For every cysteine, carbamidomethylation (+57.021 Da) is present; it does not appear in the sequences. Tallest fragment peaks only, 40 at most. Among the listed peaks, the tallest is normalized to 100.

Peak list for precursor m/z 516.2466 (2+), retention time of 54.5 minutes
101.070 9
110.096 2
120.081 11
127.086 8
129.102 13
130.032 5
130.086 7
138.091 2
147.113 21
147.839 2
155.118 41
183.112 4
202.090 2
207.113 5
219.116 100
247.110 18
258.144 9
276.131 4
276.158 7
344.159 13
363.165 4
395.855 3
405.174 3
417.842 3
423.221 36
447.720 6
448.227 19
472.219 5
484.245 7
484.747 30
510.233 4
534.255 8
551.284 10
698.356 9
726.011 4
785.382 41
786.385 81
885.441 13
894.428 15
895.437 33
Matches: {"M(ox)VSFQFEK": "confident"}
Formula: C47H70N10O14S; Cleavages seen: 6 of 7; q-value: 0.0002; Source protein: Male fertility factor kl5 (kl-5, Q5LJN5)
Assignments: 101.070 = immonium Q; 120.081 = immonium F; 129.102 = y1-H2O; 130.086 = y1-NH3; 147.113 = y1; 183.112 = b2-CH4SO; 219.116 = a2; 247.110 = b2; 258.144 = y2-H2O; 276.158 = y2; 363.165 = internal SFQ; 405.174 = internal QFE; 423.221 = y3; 484.245 = precursor-CH4SO²⁺; 510.233 = internal SFQF; 534.255 = y4-NH3; 551.284 = y4; 698.356 = y5; 785.382 = y6

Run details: In terms of species, the sample is from Drosophila melanogaster. Experimental condition: strain: w1118; material: sperm from seminal vesicles; time: 7 days old; medium: cornmeal medium. Proteolytic enzyme: trypsin. Acquisition instrument: Q Exactive.